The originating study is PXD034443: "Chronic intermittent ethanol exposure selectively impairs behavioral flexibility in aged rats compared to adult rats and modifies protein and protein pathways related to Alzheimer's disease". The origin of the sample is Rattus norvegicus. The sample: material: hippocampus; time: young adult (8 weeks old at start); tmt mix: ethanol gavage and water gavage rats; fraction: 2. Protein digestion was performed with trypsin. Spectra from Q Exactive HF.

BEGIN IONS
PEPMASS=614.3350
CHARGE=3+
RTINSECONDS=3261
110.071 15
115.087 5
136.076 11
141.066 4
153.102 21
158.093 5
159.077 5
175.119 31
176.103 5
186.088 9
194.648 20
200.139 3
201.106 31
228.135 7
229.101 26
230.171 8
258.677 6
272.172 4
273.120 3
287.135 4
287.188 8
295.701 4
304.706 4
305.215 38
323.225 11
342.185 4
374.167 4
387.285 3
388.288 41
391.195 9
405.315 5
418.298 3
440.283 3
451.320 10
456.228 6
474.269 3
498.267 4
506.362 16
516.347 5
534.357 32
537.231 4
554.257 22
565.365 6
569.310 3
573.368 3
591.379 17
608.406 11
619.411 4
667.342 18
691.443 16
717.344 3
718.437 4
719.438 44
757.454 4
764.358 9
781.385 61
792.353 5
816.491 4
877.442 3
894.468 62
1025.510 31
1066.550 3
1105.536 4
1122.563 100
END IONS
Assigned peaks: 1122.563 -> y9, 894.468 -> y7, 781.385 -> y6, 719.438 -> b4, 305.215 -> intact tag, 534.357 -> b2, 1025.510 -> y8, 201.106 -> int PM-CO, 175.119 -> y1, 229.101 -> int PM, 554.257 -> y4, 667.342 -> y5, 591.379 -> b3, 691.443 -> a4, 506.362 -> a2, 136.076 -> immonium Y, 391.195 -> y3, 186.088 -> int GQ, 764.358 -> y6-NH3, 287.188 -> b3-H2O(2+), 228.135 -> int IN, 258.677 -> b2-H2O(2+), 456.228 -> int PMIN, 516.347 -> b2-H2O, 405.315 -> a1, 159.077 -> int TG, 158.093 -> y1-NH3, 816.491 -> b5, 537.231 -> y4-NH3, 374.167 -> y3-NH3, 342.185 -> int PMI, 1105.536 -> y9-NH3, 141.066 -> int TG-H2O, 287.135 -> int TGQ, 200.139 -> int IN-CO, 474.269 -> b6(2+), 569.310 -> int PMINL, 877.442 -> y7-NH3, 573.368 -> b3-H2O, 273.120 -> y2-NH3
Candidate sequences: {"K[TMTpro]TGQPMINLYTDR": 0.75, "[TMTpro]-KTGQPMINLYTDR": 0.20}
The peaks do not settle the modification site.
Measured neutral mass: 1839.983 Da